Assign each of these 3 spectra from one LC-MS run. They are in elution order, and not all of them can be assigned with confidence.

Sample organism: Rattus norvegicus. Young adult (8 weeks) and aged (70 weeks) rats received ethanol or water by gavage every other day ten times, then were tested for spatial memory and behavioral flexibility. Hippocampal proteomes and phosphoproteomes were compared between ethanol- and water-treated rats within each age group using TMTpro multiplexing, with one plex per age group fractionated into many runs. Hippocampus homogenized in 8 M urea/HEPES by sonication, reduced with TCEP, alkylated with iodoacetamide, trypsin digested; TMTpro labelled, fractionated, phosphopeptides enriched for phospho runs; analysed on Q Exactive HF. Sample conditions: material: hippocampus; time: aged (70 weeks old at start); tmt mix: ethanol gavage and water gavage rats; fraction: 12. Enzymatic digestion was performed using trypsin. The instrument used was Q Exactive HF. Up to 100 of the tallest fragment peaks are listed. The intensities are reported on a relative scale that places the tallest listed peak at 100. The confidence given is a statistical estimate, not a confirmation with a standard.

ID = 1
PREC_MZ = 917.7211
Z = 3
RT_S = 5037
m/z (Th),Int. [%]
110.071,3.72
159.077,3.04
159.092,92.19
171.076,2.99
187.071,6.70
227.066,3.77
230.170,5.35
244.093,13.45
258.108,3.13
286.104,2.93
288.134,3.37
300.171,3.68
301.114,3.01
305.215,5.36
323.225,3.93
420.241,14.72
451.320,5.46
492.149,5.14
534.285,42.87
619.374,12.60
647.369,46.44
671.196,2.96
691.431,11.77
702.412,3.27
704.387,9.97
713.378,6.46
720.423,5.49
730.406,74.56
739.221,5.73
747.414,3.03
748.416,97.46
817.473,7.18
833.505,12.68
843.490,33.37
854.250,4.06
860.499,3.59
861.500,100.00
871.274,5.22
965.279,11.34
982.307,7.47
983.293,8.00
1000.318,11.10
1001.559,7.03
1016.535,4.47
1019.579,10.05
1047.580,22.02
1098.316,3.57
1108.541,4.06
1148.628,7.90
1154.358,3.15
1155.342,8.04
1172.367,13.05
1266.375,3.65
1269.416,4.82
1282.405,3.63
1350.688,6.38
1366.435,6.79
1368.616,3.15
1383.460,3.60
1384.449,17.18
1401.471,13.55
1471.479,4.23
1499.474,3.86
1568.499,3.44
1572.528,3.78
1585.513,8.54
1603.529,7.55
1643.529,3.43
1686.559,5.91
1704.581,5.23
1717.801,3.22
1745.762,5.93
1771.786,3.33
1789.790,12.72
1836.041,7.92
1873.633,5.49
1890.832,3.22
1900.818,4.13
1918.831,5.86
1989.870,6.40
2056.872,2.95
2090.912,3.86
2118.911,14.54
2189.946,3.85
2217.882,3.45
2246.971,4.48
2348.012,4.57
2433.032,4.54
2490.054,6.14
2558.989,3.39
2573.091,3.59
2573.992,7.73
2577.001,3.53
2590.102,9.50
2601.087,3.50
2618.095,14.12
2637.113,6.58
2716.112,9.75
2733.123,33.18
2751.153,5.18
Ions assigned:
159.077  internal GE-CO
159.092  Imm-W
187.071  internal GE
244.093  y2-H2O
258.108  internal EAG
288.134  internal WT
300.171  internal LW
301.114  y3-H2O
305.215  intact tag
420.241  b1
534.285  b2
619.374  a3
647.369  b3
720.423  a4
730.406  b4-H2O
748.416  b4
833.505  a5
843.490  b5-H2O
861.500  b5
1019.579  a6
1047.580  b6
1098.316  y11-NH3
1148.628  b7
1154.358  y12-H2O
1155.342  y12-NH3
1172.367  y12
1282.405  y13-H2O
1350.688  b9
1383.460  y14-H2O
1384.449  y14-NH3
1401.471  y14
1499.474  y15-NH3
1585.513  y16-H2O
1603.529  y16
1686.559  y17-H2O
1704.581  y17
1771.786  b13-H2O
1789.790  b13
1873.633  y18-NH3
1890.832  a14
1900.818  b14-H2O
1918.831  b14
1989.870  b15
2090.912  a16
2118.911  b16
2189.946  b17
2217.882  y21
2246.971  b18
2433.032  b20
2490.054  b21
2601.087  b22-H2O
2751.153  prec
Leading candidate: [+304.2071]-DNLTLWTSDTQGDEAEAGEGGEN with a calcium ion in place of two protons (+37.947 Da); the site is not settled (90%)
Protein: 14-3-3 protein zeta/delta (Ywhaz, P63102) | Protein positions: 223-245 | Precursor neutral mass: 2750.141 Da

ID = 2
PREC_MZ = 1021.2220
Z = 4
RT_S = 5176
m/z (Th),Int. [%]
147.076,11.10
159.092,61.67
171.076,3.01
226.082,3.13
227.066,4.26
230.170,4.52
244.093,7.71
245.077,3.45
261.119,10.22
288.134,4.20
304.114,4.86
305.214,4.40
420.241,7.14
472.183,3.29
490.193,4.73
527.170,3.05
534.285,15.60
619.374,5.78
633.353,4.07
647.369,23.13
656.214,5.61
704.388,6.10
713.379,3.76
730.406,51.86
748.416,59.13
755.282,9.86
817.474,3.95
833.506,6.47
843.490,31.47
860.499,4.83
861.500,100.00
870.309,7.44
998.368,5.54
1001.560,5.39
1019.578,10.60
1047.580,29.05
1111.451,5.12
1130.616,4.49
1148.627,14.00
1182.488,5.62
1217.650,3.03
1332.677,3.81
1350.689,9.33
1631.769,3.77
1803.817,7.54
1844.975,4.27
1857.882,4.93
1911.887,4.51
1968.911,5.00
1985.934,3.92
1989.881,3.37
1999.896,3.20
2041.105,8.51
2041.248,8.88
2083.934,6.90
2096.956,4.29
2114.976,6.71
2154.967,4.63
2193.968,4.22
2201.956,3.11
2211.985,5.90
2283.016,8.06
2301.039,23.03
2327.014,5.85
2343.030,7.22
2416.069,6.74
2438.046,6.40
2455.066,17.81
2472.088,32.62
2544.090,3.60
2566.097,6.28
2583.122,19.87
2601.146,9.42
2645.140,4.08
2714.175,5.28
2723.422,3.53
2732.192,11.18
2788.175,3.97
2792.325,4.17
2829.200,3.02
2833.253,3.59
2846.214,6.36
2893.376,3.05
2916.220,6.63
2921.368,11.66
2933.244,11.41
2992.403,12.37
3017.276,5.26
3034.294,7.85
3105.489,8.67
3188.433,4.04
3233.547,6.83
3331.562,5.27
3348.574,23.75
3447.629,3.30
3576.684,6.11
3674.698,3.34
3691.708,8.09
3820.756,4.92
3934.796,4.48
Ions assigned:
147.076  y1
159.092  Imm-W
227.066  internal ED-H2O
244.093  y2-NH3
245.077  internal ED
261.119  y2
288.134  internal WT
304.114  internal TSD
305.214  intact tag
420.241  b1
490.193  internal WTSD
527.170  y4
534.285  b2
619.374  a3
647.369  b3
656.214  y5
730.406  b4-H2O
748.416  b4
755.282  y6
833.506  a5
843.490  b5-H2O
861.500  b5
870.309  y7
998.368  y8
1019.578  a6
1047.580  b6
1111.451  y9
1130.616  b7-H2O
1148.627  b7
1182.488  y10
1217.650  b8-H2O
1332.677  b9-H2O
1350.689  b9
1857.882  y13
1968.911  y14-NH3
1985.934  y14
2096.956  b16
2114.976  y15
2283.016  y17-H2O
2301.039  y17
2416.069  y18
2455.066  y19-H2O
2583.122  y20-H2O
2601.146  y20
2714.175  y21-H2O
2732.192  y21
2829.200  y22-H2O
2916.220  y23-H2O
3017.276  y24-H2O
Leading candidate: [+304.2071]-DNLTLWTSDMQGDGEEQNK[+304.2071]EALQDVEDENQ with a sodium ion in place of a proton (+21.982 Da) (unlocalised) (90%)
Protein: 14-3-3 protein epsilon (Ywhae, P62260) | Protein positions: 226-255 | Precursor neutral mass: 4080.859 Da

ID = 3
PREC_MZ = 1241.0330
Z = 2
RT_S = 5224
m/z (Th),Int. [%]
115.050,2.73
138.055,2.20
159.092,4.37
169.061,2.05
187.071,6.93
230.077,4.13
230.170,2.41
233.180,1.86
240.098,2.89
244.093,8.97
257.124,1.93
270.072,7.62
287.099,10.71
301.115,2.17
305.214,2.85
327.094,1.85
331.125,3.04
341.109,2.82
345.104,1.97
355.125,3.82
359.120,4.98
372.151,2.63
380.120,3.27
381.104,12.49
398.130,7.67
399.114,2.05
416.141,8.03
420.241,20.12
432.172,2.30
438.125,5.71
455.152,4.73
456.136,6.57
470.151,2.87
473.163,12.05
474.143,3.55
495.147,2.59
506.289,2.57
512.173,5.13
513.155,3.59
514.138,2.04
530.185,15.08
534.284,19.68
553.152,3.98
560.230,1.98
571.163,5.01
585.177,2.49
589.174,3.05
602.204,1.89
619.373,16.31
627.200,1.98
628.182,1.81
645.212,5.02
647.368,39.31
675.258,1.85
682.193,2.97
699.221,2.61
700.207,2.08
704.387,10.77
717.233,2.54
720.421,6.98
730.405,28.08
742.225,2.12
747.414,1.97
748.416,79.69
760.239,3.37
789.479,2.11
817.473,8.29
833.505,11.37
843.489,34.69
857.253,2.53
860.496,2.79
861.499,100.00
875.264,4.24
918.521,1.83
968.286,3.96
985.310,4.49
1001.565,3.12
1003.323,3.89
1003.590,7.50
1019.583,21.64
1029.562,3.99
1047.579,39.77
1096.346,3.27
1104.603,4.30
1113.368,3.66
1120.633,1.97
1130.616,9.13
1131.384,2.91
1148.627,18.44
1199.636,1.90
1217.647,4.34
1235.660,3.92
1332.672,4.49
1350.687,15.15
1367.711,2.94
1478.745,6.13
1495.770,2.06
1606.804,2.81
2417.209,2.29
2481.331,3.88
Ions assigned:
115.050  y1-H2O
159.092  Imm-W
169.061  internal GE-H2O
187.071  internal GE
230.077  y2
244.093  internal DQ
257.124  internal QQ
270.072  y3-NH3
287.099  y3
301.115  internal GGEG
305.214  intact tag
331.125  internal SDQ
341.109  internal GEGN[-17.0265]
345.104  internal DDGG
359.120  internal QDD
372.151  internal DQQ
398.130  y4-H2O
399.114  y4-NH3
416.141  y4
420.241  b1
432.172  internal TSDQ
455.152  y5-H2O
456.136  y5-NH3
473.163  y5
474.143  internal QDDD
506.289  a2
512.173  y6-H2O
513.155  y6-NH3
530.185  y6
534.284  b2
619.373  a3
627.200  y7-H2O
628.182  y7-NH3
645.212  y7
647.368  b3
720.421  a4
730.405  b4-H2O
742.225  y8-H2O
748.416  b4
760.239  y8
833.505  a5
843.489  b5-H2O
857.253  y9-H2O
861.499  b5
875.264  y9
985.310  y10-H2O
1003.323  y10
1019.583  a6
1029.562  b6-H2O
1047.579  b6
1113.368  y11-H2O
1120.633  a7
1130.616  b7-H2O
1131.384  y11
1148.627  b7
1217.647  b8-H2O
1235.660  b8
1332.672  b9-H2O
1350.687  b9
1478.745  b10
1606.804  b11
Leading candidate: [+304.2071]-DNLTLWTSDQQDDDGGEGN[-17.0265]N (45%); [+304.2071]-DNLTLWTSDQQDDDGGEGNN[-17.0265] (30%)
Precursor neutral mass: 2480.051 Da